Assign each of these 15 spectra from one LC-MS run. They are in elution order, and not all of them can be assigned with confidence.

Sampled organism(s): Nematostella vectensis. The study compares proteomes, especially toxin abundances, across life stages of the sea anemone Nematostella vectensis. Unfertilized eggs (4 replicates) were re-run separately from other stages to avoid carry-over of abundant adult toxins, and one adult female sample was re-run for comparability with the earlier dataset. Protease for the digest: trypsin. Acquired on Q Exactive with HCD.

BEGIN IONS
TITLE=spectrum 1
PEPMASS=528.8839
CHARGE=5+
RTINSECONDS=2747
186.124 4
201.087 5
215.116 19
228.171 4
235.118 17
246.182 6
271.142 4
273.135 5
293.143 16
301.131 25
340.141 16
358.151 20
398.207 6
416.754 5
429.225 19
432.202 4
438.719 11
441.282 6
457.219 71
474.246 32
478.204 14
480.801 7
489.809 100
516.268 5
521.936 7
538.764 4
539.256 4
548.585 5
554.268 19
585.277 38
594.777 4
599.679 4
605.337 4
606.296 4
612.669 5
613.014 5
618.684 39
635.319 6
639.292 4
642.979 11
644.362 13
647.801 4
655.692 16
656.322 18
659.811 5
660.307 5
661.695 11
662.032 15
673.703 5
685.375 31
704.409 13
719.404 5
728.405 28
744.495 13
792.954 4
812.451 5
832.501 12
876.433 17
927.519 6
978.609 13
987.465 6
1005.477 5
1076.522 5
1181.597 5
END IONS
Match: HYGVQAEGNVKPHQDPHKELVKK via the M+2 peak [very strong, 98%]
PTMs: none; Molecular formula: C117H184N36O34; Monoisotopic mass: 2637.3776 Da; Explained intensity: 71%; Source protein: Spermatogenesis-associated protein 20-like TRX domain-containing protein (NEMVEDRAFT_v1g171824, A7SLB5); Protein positions: 383-405; Taxon: Nematostella vectensis; Residues whose order the peaks leave open: H1-Y2, N9-K11, P12-D15, K18-E19, L20-K23
What each peak is:
  201.09 internal AE
  228.17 internal VK
  235.12 internal PH
  271.14 internal GNV
  273.14 a2
  293.14 b5++
  301.13 b2
  340.14 b3-H2O
  358.15 b3
  429.23 a4
  441.28 y7++
  457.22 b4
  478.20 internal PHQD
  480.80 y8-H2O++
  489.81 y8++
  554.27 b15+++
  585.28 b5
  599.68 y15+++
  605.34 internal PHKEL
  618.68 y16+++
  639.29 b6-NH3
  656.32 b6
  661.70 y17+++
  662.03 y17+++ 13C
  685.38 y18+++
  704.41 internal PHKELV
  719.40 y12-H2O++
  728.41 y12++
  744.50 y6
  927.52 y16++
  978.61 y8
  1076.52 b19++

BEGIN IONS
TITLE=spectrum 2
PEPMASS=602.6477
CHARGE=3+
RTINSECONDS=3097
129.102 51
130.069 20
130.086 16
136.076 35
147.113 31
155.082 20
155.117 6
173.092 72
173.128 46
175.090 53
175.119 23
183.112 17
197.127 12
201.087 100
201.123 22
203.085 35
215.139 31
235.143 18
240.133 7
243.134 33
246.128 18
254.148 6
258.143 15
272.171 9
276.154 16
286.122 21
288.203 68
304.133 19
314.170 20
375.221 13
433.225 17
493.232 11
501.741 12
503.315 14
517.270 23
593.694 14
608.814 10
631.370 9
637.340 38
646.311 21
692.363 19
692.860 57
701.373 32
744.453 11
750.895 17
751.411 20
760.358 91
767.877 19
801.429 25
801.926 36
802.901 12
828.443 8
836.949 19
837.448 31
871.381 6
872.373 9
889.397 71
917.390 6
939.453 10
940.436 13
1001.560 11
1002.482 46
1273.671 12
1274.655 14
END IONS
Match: MATVQGSQEQIQKVEK via the M+2 peak [very strong, 99%]
PTMs: none; Molecular formula: C75H130N22O27S; Monoisotopic mass: 1802.9196 Da; Explained intensity: 39%; Source protein: K Homology domain-containing protein (NEMVEDRAFT_v1g244532, A7SDL7); Protein positions: 392-407; Taxon: Nematostella vectensis; Residues whose order the peaks leave open: G6-Q8, E9-Q10
What each peak is:
  129.10 y1-H2O
  130.07 y2-NH3++
  130.09 y1-NH3
  147.11 y1
  175.09 a2
  203.09 b2
  258.14 y2-H2O
  276.15 y2
  286.12 b3-H2O
  304.13 b3
  375.22 y3
  503.32 y4
  631.37 y5
  637.34 y11++
  692.36 y12-H2O++
  692.86 y12-NH3++
  701.37 y12++
  744.45 y6
  750.90 y13++
  801.43 y14++
  801.93 y14++ 13C
  828.44 y15-NH3++
  836.95 y15++
  837.45 y15++ 13C
  1001.56 y8
  1273.67 y11

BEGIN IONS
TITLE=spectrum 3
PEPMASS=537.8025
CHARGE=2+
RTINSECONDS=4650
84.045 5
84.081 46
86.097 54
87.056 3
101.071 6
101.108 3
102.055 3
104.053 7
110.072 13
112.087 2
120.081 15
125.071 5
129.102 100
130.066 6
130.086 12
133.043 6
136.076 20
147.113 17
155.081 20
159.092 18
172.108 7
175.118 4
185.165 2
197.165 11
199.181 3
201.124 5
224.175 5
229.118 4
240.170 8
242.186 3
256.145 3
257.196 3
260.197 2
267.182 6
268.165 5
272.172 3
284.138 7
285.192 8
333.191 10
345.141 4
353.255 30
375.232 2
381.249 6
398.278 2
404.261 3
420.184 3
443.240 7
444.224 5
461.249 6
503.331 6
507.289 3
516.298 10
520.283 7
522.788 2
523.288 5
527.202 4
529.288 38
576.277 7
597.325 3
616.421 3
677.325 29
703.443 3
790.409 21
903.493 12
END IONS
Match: [Carbamyl]-KLLTDQWK [strong, 90%]
PTMs: carbamylation on the N-terminus; Molecular formula: C49H79N13O14; Monoisotopic mass: 1073.5869 Da; Explained intensity: 64%; Residues whose order the peaks leave open: none
What each peak is:
  84.05 imm(Q-NH3)
  84.08 imm(K-NH3)
  86.10 imm(L/I)
  101.07 imm(Q)
  101.11 imm(K)
  129.10 y1-H2O
  130.09 y1-NH3
  147.11 y1
  159.09 imm(W)
  172.11 b1
  257.20 a2
  267.18 b2-H2O
  268.17 b2-NH3
  285.19 b2
  333.19 y2
  345.14 internal TDQ
  381.25 b3-NH3
  398.28 b3
  443.24 y7-H2O++
  444.22 y3-NH3
  461.25 y3
  529.29 p-NH3++
  576.28 y4
  597.33 b5-NH3
  677.33 y5
  790.41 y6
  903.49 y7

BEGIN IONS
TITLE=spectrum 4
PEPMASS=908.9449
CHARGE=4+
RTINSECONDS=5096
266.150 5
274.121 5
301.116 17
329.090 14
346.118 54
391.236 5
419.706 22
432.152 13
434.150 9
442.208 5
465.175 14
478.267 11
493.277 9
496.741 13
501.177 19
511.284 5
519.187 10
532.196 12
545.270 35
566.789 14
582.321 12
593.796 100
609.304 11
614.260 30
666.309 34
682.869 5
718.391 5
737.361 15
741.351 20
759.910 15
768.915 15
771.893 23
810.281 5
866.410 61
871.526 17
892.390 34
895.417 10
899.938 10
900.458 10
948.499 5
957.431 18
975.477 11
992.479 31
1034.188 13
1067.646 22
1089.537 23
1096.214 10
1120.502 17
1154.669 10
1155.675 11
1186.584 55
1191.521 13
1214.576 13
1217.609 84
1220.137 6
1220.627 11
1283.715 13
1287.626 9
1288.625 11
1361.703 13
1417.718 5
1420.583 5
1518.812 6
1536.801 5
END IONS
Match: C[Carbamidomethyl]GQWYDVPSVPTRPIPGPHGAATPPPGPPGGPEER via the M+2 peak [strong, 90%]
PTMs: carbamidomethylation on C1; Molecular formula: C162H240N46O48S; Monoisotopic mass: 3629.7474 Da; Explained intensity: 40%; Source protein: Neurexin-4 (NEMVEDRAFT_v1g240263, A7RRW5); Protein positions: 1068-1102; Taxon: Nematostella vectensis; Residues whose order the peaks leave open: C1-Q3, Y5-D6, P8-V10, P11-A22, P29-R35
What each peak is:
  329.09 b3-NH3
  346.12 b3
  419.71 y8++
  465.18 internal WYD
  496.74 y10++
  532.20 b4
  545.27 y11++
  593.80 y12++
  741.35 y7
  810.28 b6
  895.42 y9
  992.48 y10
  1089.54 y11
  1186.58 y12
  1214.58 b23-NH3++
  1220.14 y25++
  1287.63 y13
  1288.63 y13 13C
  1361.70 y28++

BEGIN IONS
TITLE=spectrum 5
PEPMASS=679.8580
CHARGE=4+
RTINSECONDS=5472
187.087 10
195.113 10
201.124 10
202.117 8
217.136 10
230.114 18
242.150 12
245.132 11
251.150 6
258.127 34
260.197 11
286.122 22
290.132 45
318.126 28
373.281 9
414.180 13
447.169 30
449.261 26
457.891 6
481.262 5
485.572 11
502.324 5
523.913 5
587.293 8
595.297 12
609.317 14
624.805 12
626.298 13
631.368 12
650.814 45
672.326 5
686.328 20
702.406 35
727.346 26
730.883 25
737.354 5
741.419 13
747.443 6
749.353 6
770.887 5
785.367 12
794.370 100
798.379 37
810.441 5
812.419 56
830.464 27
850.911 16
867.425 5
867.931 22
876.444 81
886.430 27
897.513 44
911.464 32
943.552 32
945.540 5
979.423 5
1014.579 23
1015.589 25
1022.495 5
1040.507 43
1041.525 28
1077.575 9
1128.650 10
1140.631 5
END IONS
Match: IMVHQPHGGASGQATDIAIQAEEILK via the M+2 peak [very strong, 99%]
PTMs: none; Molecular formula: C117H192N34O38S; Monoisotopic mass: 2713.3857 Da; Explained intensity: 35%; Source protein: ATP-dependent Clp protease proteolytic subunit (NEMVEDRAFT_v1g192713, A7SRG8); Protein positions: 144-169; Taxon: Nematostella vectensis; Residues whose order the peaks leave open: I1-M2, V3-H4, P6-Q13, T15-D16, L25-K26
What each peak is:
  217.14 a2
  245.13 b2
  260.20 y2
  373.28 y3
  457.89 b14+++
  481.26 b4
  502.32 y4
  609.32 b5
  631.37 y5
  650.81 b13++
  686.33 b14++
  702.41 y6
  785.37 b16-H2O++
  794.37 b16++
  830.46 y7
  850.91 b17++
  886.43 b18++
  943.55 y8
  1014.58 y9
  1015.59 y9 13C

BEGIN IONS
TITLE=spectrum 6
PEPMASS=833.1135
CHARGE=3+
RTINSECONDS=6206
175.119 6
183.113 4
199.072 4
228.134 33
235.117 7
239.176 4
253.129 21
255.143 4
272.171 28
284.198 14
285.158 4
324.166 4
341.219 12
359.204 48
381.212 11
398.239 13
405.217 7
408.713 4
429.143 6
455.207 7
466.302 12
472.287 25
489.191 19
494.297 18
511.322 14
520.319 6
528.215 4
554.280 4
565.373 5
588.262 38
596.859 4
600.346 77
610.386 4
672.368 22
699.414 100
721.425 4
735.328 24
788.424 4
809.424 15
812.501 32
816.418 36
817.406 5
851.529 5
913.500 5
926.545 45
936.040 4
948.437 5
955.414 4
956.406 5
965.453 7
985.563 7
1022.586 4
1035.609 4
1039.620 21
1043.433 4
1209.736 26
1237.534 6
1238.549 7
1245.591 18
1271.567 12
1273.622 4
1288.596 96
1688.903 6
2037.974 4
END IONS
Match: C[Pyro-carbamidomethyl]GEVVVNGRPVGIVGVLHPDVVSR [very weak, 35%]
What each peak is:
  175.12 y1
  405.22 y7++
  429.14 b4
  528.22 b5
  672.37 y6
  788.42 b16++
  809.42 y7
  913.50 b18++
  936.04 y18++
  985.56 y19++
  1688.90 b17

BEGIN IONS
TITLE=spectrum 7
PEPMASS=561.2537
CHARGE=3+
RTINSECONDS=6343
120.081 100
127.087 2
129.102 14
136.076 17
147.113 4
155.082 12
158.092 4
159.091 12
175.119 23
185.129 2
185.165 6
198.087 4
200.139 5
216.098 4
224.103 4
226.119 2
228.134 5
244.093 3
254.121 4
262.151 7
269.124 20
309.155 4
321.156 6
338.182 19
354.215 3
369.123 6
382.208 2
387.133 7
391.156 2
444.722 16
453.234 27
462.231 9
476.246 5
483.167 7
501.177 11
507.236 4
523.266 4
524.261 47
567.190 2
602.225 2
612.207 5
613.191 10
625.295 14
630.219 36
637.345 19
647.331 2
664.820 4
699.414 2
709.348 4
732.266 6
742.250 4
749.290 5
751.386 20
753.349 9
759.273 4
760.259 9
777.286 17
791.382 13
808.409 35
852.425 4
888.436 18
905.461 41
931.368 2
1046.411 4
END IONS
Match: C[Pyro-carbamidomethyl]DKNEFPGNLWYR [moderate, 70%]
What each peak is:
  120.08 imm(F)
  127.09 internal PG-CO
  136.08 imm(Y)
  155.08 internal PG
  158.09 y1-NH3
  159.09 imm(W)
  175.12 y1
  200.14 internal NL-CO
  216.10 internal NE-CO
  228.13 internal NL
  244.09 internal NE
  254.12 y3-NH3++
  269.12 internal PGN
  321.16 y2-NH3
  338.18 y2
  369.12 b3-H2O
  382.21 internal PGNL
  387.13 b3
  444.72 y7-NH3++
  453.23 y7++
  483.17 b4-H2O
  501.18 b4
  507.24 y3-NH3
  524.26 y3
  602.23 a5
  612.21 b5-H2O
  613.19 b5-NH3
  630.22 b5
  637.35 y4
  749.29 a6
  751.39 y5
  759.27 b6-H2O
  760.26 b6-NH3
  777.29 b6
  791.38 y6-NH3
  808.41 y6
  888.44 y7-NH3
  905.46 y7
  931.37 b8

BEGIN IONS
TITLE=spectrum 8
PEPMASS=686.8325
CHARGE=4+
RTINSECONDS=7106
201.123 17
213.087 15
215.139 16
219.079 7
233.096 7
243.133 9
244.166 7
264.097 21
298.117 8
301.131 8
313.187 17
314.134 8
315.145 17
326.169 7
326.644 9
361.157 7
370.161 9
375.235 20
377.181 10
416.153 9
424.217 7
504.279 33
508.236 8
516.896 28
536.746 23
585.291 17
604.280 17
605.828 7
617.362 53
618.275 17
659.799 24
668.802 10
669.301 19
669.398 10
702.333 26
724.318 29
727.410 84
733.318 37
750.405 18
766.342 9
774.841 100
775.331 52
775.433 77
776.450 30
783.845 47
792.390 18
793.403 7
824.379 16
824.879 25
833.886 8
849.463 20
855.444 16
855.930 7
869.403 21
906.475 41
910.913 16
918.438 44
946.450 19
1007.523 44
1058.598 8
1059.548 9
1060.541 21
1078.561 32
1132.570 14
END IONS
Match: HYDVHSLYGYTETVATMSALESIR via the M+1 peak [very strong, 99%]
PTMs: none; Molecular formula: C121H183N31O40S; Monoisotopic mass: 2742.2959 Da; Explained intensity: 59%; Source protein: P-type domain-containing protein (NEMVEDRAFT_v1g165897, A7S392); Protein positions: 495-518; Taxon: Nematostella vectensis; Residues whose order the peaks leave open: V4-H5, S18-A19, S22-R24
What each peak is:
  201.12 internal SL
  215.14 internal LE-CO
  219.08 internal MS
  233.10 internal TM
  243.13 internal LE
  301.13 b2
  326.64 b5++
  361.16 b6-H2O++
  370.16 b6++
  375.24 y3
  416.15 b3
  504.28 y4
  508.24 b8++
  536.75 b9++
  617.36 y5
  618.28 b10++
  659.80 b11-H2O++
  668.80 b11++
  669.30 b11++ 13C
  724.32 b12-H2O++
  733.32 b12++
  774.84 b13-H2O++
  775.43 y7
  783.85 b13++
  824.38 b14-H2O++
  824.88 b14-H2O++ 13C
  855.93 y16-H2O++
  869.40 y23+++
  906.48 y8
  946.45 y17++
  1007.52 y9
  1060.54 y10-H2O
  1078.56 y10

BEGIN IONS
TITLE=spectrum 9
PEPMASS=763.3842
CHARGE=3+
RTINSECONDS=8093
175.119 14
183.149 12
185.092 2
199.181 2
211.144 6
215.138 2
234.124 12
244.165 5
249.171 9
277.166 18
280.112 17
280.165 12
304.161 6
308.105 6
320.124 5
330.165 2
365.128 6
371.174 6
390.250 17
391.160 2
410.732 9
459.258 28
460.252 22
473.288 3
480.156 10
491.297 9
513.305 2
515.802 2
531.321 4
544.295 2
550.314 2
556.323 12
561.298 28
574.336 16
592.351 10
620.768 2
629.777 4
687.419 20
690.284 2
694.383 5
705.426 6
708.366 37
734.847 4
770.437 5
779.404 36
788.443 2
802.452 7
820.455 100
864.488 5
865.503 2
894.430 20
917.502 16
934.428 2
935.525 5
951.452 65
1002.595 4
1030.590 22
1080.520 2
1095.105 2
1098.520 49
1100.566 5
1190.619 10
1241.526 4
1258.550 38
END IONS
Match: [Delta:H(2)C(2)]-LHLTTIDPIC[Carbamidomethyl]FGDAFTGVER [moderate, 80%]
What each peak is:
  175.12 y1
  183.15 internal PI-CO
  211.14 internal PI
  215.14 internal LT
  249.17 a2
  277.17 b2
  280.11 internal C[Carbamidomethyl]F-CO
  304.16 y2
  308.11 internal C[Carbamidomethyl]F
  320.12 internal FGD
  330.17 internal TID
  365.13 internal C[Carbamidomethyl]FG
  371.17 internal PIC[Carbamidomethyl]
  390.25 b3
  391.16 internal FGDA
  410.73 b7++
  459.26 b8++
  460.25 y4
  473.29 b4-H2O
  480.16 internal C[Carbamidomethyl]FGD
  491.30 b4
  515.80 b9++
  561.30 y5
  574.34 b5-H2O
  592.35 b5
  620.77 y11-H2O++
  629.78 y11++
  687.42 b6-H2O
  705.43 b6
  708.37 y6
  734.85 y13++
  779.40 y7
  802.45 b7-H2O
  820.46 b7
  894.43 y8
  917.50 b8
  934.43 y9-NH3
  951.45 y9
  1002.60 a9
  1030.59 b9
  1098.52 y10
  1190.62 b10
  1241.53 y11-NH3
  1258.55 y11

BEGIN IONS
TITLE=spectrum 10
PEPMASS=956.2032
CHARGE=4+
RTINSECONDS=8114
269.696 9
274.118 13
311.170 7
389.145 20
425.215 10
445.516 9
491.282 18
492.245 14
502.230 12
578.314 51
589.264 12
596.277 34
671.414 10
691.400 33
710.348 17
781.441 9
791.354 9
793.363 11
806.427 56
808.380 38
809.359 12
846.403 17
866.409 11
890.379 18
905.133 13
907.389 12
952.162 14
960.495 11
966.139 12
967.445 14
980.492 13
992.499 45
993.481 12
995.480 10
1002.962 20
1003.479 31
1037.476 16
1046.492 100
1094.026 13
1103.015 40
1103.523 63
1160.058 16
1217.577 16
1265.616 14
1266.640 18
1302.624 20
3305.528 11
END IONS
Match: EGYGLSWNPNVNGNLLSASDDHTIC[Carbamidomethyl]LWDISSGISK via the M+2 peak [weak, 45%] / EGYGLSWNPNVN[Deamidated]GNLLSASDDHTIC[Carbamidomethyl]LWDISSGISK via the M+1 peak [weak, 40%] / EGYGLSWNPNVNGN[Deamidated]LLSASDDHTIC[Carbamidomethyl]LWDISSGISK via the M+1 peak [very weak, 5%]
Deamidation and a 13C precursor both add about 1 Da.
Source protein: Histone-binding protein RBBP4-like N-terminal domain-containing protein (NEMVEDRAFT_v1g165676, A7S2K4); Protein positions: 164-198; Taxon: Nematostella vectensis
What each peak is, assuming the first:
  274.12 internal SW
  311.17 internal PNV
  389.15 b4-H2O
  425.22 internal NPNV
  491.28 y5
  502.23 b5-H2O
  578.31 y6
  589.26 b6-H2O
  596.28 internal PNVNGN
  691.40 y7
  793.36 b7
  806.43 y8
  866.41 y15++
  890.38 b8-NH3
  907.39 b8
  967.45 y17++
  992.50 y9
  1002.96 y18++
  1037.48 y19-H2O++
  1046.49 y19++
  1094.03 y20-H2O++
  1103.02 y20++
  1103.52 y20++ 13C
  1217.58 b11
  1265.62 y11

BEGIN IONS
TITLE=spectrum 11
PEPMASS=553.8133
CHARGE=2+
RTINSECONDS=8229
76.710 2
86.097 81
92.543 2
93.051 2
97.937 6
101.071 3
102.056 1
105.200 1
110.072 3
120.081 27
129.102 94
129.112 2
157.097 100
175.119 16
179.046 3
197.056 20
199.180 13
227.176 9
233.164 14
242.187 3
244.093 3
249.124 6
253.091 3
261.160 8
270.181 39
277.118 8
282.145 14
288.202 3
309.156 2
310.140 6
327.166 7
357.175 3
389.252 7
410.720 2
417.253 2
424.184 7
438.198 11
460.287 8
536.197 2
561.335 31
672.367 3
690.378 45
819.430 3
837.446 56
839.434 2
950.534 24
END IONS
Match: [Carbamyl]-ILFETATLR [strong, 85%]
PTMs: carbamylation on the N-terminus; Molecular formula: C50H83N13O15; Monoisotopic mass: 1105.6132 Da; Explained intensity: 82%; Source protein: Histidine kinase/HSP90-like ATPase domain-containing protein (NEMVEDRAFT_v1g181671, A7RT97); Protein positions: 733-741; Taxon: Nematostella vectensis; Residues whose order the peaks leave open: none
What each peak is:
  86.10 imm(L/I)
  102.06 imm(E)
  120.08 imm(F)
  129.10 a1
  129.11 imm(R)
  157.10 b1
  175.12 y1
  233.16 internal LF-CO
  242.19 a2
  249.12 internal FE-CO
  261.16 internal LF
  270.18 b2
  277.12 internal FE
  288.20 y2
  389.25 y3
  417.25 b3
  460.29 y4
  561.34 y5
  672.37 y6-H2O
  690.38 y6
  819.43 b7
  837.45 y7
  950.53 y8

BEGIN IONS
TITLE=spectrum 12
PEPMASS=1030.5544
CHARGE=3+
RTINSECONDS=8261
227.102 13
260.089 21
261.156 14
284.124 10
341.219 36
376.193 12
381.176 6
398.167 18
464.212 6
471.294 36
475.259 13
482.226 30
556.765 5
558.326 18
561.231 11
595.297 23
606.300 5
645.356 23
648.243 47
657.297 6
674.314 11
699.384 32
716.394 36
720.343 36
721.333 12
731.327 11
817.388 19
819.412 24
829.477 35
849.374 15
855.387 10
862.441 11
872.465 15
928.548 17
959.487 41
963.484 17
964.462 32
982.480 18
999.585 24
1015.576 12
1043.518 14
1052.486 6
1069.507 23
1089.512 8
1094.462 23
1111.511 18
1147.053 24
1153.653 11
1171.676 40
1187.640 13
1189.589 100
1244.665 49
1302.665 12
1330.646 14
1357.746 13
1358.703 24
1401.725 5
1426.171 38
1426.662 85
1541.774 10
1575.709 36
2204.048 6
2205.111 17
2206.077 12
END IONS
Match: EKGIEIFVVGVPGENYLGGMAVLASSPINK via the M+1 peak [strong, 90%]
PTMs: none; Molecular formula: C140H226N34O42S; Monoisotopic mass: 3087.6315 Da; Explained intensity: 31%; Source protein: VWFA domain-containing protein (NEMVEDRAFT_v1g198216, A7RJX9); Protein positions: 185-214; Taxon: Nematostella vectensis; Residues whose order the peaks leave open: E1-V9, G10-V11, P12-Y16, G19-M20, P27-I28, N29-K30
What each peak is:
  261.16 y2
  284.12 internal PGE
  398.17 internal PGEN
  471.29 y4
  558.33 y5
  561.23 internal PGENY
  645.36 y6
  674.31 internal PGENYL
  716.39 y7
  829.48 y8
  928.55 y9
  959.49 y19++
  999.59 y10
  1015.58 b9
  1153.65 b11-H2O
  1171.68 b11
  1187.64 y12
  1244.67 y13
  1357.75 y14

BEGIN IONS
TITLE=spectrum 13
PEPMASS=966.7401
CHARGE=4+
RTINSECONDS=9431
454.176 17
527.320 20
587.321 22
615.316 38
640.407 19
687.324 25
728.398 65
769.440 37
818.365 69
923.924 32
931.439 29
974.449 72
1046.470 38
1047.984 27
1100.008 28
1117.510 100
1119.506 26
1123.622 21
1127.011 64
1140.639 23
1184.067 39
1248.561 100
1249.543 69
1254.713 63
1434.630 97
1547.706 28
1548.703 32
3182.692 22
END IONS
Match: LMLQEIKPSTIIEIGTFTGGNALWMADLMMNHGTK via the M+2 peak [strong, 90%]
PTMs: none; Molecular formula: C171H277N43O50S4; Monoisotopic mass: 3860.9337 Da; Explained intensity: 75%; Source protein: G-protein coupled receptors family 1 profile domain-containing protein (NEMVEDRAFT_v1g241447, A7RXX4); Protein positions: 159-193; Taxon: Nematostella vectensis; Residues whose order the peaks leave open: L1-E5, K7-I11, I12-I14, G15-T16, G19-A22, M30-K35
What each peak is:
  587.32 a5
  615.32 b5
  687.32 y6
  728.40 b6
  818.37 y7
  923.92 y17++
  931.44 y8
  974.45 y18++
  1046.47 y9
  1047.98 y19++
  1117.51 y10
  1123.62 b10-H2O
  1127.01 y21++
  1248.56 y11
  1254.71 b11
  1434.63 y12
  1547.71 y13
  1548.70 y13 13C

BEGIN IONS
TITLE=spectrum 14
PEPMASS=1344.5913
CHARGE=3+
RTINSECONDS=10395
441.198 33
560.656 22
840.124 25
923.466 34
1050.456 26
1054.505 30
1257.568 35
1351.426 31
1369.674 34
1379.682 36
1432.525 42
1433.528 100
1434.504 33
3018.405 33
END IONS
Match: C[Carbamidomethyl]DIIHDC[Carbamidomethyl]GESMNPEVDVGQVEGAFIMAMGYWLQEK via the M+3 peak [very weak, 35%] / C[Carbamidomethyl]DIIHDC[Carbamidomethyl]GESMN[Deamidated]PEVDVGQVEGAFIMAMGYWLQEK via the M+2 peak [very weak, 15%] / C[Carbamidomethyl]DIIHDC[Carbamidomethyl]GESMNPEVDVGQ[Deamidated]VEGAFIMAMGYWLQEK via the M+2 peak [very weak, 10%]
Deamidation and a 13C precursor both add about 1 Da.
What each peak is, assuming the first:
  441.20 internal PEVD
  923.47 y7
  1054.51 y8
  1369.67 y11
  1432.53 b12
  1433.53 b12 13C

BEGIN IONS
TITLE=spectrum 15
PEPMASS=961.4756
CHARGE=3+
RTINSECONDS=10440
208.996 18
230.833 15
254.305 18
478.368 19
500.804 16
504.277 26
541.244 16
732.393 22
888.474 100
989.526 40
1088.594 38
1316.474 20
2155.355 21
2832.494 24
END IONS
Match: EIPQGAENC[Carbamidomethyl]FEGLTFVVTGVLDSIER via the M+2 peak [weak, 55%]
What each peak is:
  504.28 y4
  732.39 y6
  888.47 y8
  989.53 y9
  1088.59 y10